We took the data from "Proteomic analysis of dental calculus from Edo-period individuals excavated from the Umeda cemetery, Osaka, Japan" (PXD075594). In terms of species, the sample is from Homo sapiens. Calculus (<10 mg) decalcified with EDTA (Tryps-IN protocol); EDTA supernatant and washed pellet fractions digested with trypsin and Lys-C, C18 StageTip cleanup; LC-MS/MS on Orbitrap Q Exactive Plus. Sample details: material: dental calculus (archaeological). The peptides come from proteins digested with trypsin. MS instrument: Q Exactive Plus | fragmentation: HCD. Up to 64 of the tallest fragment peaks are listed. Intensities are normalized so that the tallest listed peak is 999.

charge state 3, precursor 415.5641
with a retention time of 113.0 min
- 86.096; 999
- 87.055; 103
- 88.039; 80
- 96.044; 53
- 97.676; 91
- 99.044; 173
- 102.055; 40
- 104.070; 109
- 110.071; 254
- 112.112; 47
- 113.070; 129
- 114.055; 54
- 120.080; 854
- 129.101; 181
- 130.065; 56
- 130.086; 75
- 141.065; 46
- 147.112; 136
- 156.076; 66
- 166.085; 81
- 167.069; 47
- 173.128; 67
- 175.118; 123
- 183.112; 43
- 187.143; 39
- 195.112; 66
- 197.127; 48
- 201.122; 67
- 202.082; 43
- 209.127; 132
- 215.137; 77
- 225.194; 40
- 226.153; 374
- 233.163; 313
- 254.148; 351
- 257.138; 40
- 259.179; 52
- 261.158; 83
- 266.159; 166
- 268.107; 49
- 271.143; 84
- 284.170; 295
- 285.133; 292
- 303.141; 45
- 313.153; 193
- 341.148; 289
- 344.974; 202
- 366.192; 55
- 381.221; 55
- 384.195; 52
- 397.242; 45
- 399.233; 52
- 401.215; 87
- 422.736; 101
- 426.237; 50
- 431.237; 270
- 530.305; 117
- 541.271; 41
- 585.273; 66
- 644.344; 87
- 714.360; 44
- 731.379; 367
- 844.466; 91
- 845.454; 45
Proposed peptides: {"[+26.0157]-NLFLSNVFHK": "fairly confident, 85%"}
Theoretical neutral mass: 1243.6713 Da
Precursor error: -0.7 ppm
Intensity explained: 69%
Backbone bonds with an ion: 9 of 9
Protein: Serpin B10 (SERPINB10, P48595)
Precursor neutral mass: 1243.670 Da
Stretches of unproven order: none
What each peak is: imm(L/I) = 86.10, imm(F) = 120.08, a2 = 226.15, y6 = 731.38, b2 = 254.15, internal LF-28 = 233.16, y2 = 284.17, internal FH = 285.13, y3 = 431.24, imm(H) = 110.07, y1-18 = 129.10, y2-18 = 266.16, y1 = 147.11, a1 = 113.07, y4 = 530.31, imm(N) = 87.06, y7^2 = 422.74, y7 = 844.47, y5 = 644.34, b3 = 401.22, internal LF = 261.16, y1-17 = 130.09, internal LS = 201.12, internal LS-28 = 173.13, y6^2 = 366.19, b1 = 141.07, internal SN = 202.08, internal LS-18 = 183.11, b9-17^2 = 541.27, internal FH-28 = 257.14